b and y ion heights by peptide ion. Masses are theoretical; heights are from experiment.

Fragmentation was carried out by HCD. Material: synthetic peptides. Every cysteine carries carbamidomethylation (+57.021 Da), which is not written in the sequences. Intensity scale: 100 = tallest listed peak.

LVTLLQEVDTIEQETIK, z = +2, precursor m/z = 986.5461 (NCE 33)
147.113 100 y1
213.160 56 b2
260.197 27 y2
314.207 78 b3
361.245 20 y3
427.292 28 b4
618.346 25 y5
747.388 30 y6
860.472 12 y7
961.520 25 y8
1076.547 50 y9
1175.615 32 y10
1304.658 34 y11
1432.717 35 y12
1545.801 20 y13

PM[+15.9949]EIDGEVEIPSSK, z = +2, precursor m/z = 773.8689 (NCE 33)
147.113 57 y1
234.145 12 y2
245.095 42 b2
374.138 37 b3
418.230 100 y4
487.222 14 b4
788.313 12 b7
945.489 10 y9
1016.424 18 b9
1060.516 18 y10
1173.600 11 y11
1302.642 22 y12

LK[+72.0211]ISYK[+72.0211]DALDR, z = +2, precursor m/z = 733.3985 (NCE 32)
175.119 52 y1
290.146 7 y2
314.207 100 b2
395.209 1 y6++
403.230 8 y3
427.292 24 b3
474.267 17 y4
514.324 3 b4
589.294 19 y5
676.856 3 y10++
677.387 1 b5
789.410 13 y6
952.473 15 y7
992.530 1 b7
1039.505 87 y8
1152.589 66 y9
1352.706 2 y10

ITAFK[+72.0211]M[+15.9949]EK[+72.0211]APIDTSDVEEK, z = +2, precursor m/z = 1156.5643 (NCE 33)
147.113 11 y1
215.139 6 b2
276.155 9 y2
286.176 6 b3
405.198 13 y3
504.266 19 y4
619.293 13 y5
706.325 15 y6
807.373 17 y7
922.400 24 y8
1132.537 100 y10
1180.592 6 b9
1203.574 42 y11
1403.690 16 y12
1532.733 12 y13
1679.768 6 y14

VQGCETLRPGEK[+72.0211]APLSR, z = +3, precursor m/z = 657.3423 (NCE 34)
175.119 62 y1
228.134 100 b2
236.648 8 y4++
285.156 23 b3
372.224 10 y6++
472.288 44 y4
513.783 11 y9++
543.325 18 y5
591.833 32 y10++
648.375 40 y11++
675.277 5 b6
698.899 85 y12++
743.441 24 y6
763.420 85 y13++
854.938 11 b15++
871.946 61 y15++
1026.558 93 y9

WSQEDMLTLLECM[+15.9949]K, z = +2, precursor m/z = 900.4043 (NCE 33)
147.113 100 y1
274.119 69 b2
294.148 85 y2
402.177 49 b3
531.220 26 b4
646.247 36 b5
807.365 12 y13++
1154.562 13 y9
1217.587 11 b10

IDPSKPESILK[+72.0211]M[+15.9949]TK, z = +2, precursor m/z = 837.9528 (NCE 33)
147.113 11 y1
229.118 8 b2
248.160 7 y2
395.196 12 y3
413.203 3 b4
567.807 6 y9++
595.312 9 y4
631.855 10 y10++
675.371 5 y11++
708.396 7 y5
723.897 55 y12++
781.411 4 y13++
821.480 2 y6
908.512 7 y7
1037.555 3 y8
1134.608 100 y9
1262.702 4 y10
1349.734 3 y11
1446.787 4 y12

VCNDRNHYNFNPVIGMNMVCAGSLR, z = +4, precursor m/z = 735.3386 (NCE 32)
175.119 100 y1
188.121 1 y3++
252.150 1 y5++
260.106 3 b2
288.203 5 y2
332.166 9 y6++
375.235 7 y3
381.700 1 y7++
432.257 17 y4
447.220 1 y8++
448.693 2 b7++
478.870 10 b11+++
503.294 23 y5
530.225 2 b8++
544.244 5 b13+++
598.273 2 y11++
600.946 1 b15+++
660.781 8 b10++
663.324 90 y6
682.641 2 b17+++
717.802 72 b11++
726.321 18 b18+++
727.345 3 y19+++
759.320 3 b6
759.343 3 b19+++
762.393 33 y7
766.328 14 b12++
815.863 29 b13++
836.366 1 b21+++
872.405 15 b14++
883.431 3 y16++
893.433 7 y8
896.379 2 b7
900.915 19 b15++
940.452 3 y17++
966.436 5 b16++
1007.476 8 y9
1023.457 18 b17++
1059.443 4 b8
1088.977 3 b18++
1147.535 1 y20++
1173.485 1 b9
1195.538 6 y11
1308.622 1 y12
1320.554 3 b10
1407.691 1 y13
1434.597 6 b11
1504.743 1 y14
1630.718 1 b13
1743.802 1 b14

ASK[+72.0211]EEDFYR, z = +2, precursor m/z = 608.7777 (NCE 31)
159.076 23 b2
175.119 45 y1
338.182 10 y2
359.193 10 b3
429.685 1 y6++
485.251 27 y3
488.235 3 b4
529.743 25 y7++
573.259 14 y8++
600.278 31 y4
729.320 51 y5
732.305 3 b6
858.363 100 y6
1058.479 29 y7
1145.511 2 y8

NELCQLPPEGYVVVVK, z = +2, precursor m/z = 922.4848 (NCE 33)
147.113 5 y1
244.093 28 b2
246.181 4 y2
345.250 3 y3
357.177 27 b3
444.318 6 y4
517.208 6 b4
543.386 4 y5
543.813 4 y10++
645.266 7 b5
744.400 4 y13++
758.350 7 b6
763.471 3 y7
989.567 9 y9
1086.619 100 y10
1199.703 7 y11
1327.762 2 y12
1487.793 2 y13

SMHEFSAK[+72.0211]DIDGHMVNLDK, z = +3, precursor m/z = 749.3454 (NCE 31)
147.113 100 y1
219.080 5 b2
262.140 39 y2
356.139 35 b3
360.191 3 y6++
375.224 13 y3
428.721 21 y7++
457.232 8 y8++
485.181 20 b4
489.267 24 y4
571.287 12 y10++
632.250 20 b5
719.282 3 b6
719.376 29 y6
728.859 8 y12++
764.330 2 b13++
764.377 3 y13++
790.319 12 b7
807.893 10 y14++
856.435 9 y7
881.427 5 y15++
913.456 18 y8
936.406 9 b16++
1014.478 20 y17++
1028.483 21 y9
1050.462 1 b18++
1105.462 16 b9
1141.567 21 y10
1256.594 12 y11
1390.594 4 b12
1456.710 6 y12

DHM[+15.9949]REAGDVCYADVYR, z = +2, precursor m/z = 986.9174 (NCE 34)
175.119 47 y1
338.182 26 y2
437.251 34 y3
552.278 32 y4
623.315 70 y5
786.378 100 y6
1217.526 17 y10

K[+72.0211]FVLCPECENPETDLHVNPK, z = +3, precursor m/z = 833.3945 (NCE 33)
147.113 13 y1
244.166 39 y2
297.672 2 y5++
348.192 76 b2
354.214 1 y6++
358.208 36 y3
447.260 100 b3
457.277 16 y4
462.251 4 y8++
526.772 3 y9++
560.344 18 b4
575.299 27 y10++
594.336 23 y5
632.320 3 y11++
707.420 23 y6
822.447 14 y7
923.495 34 y8
1052.537 12 y9
1149.590 100 y10
1263.633 25 y11
1349.586 3 b10
1392.675 11 y12

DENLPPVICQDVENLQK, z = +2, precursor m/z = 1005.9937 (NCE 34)
147.113 12 y1
245.077 67 b2
275.171 10 y2
359.120 76 b3
388.255 7 y3
472.204 10 b4
502.298 11 y4
569.257 2 b5
631.341 11 y5
721.869 14 y12++
730.409 14 y6
765.378 4 b7
770.395 100 y13++
845.436 9 y7
878.462 3 b8
973.495 5 y8
1038.492 25 b9
1133.526 28 y9
1246.610 25 y10
1345.678 9 y11
1442.731 32 y12
1539.784 69 y13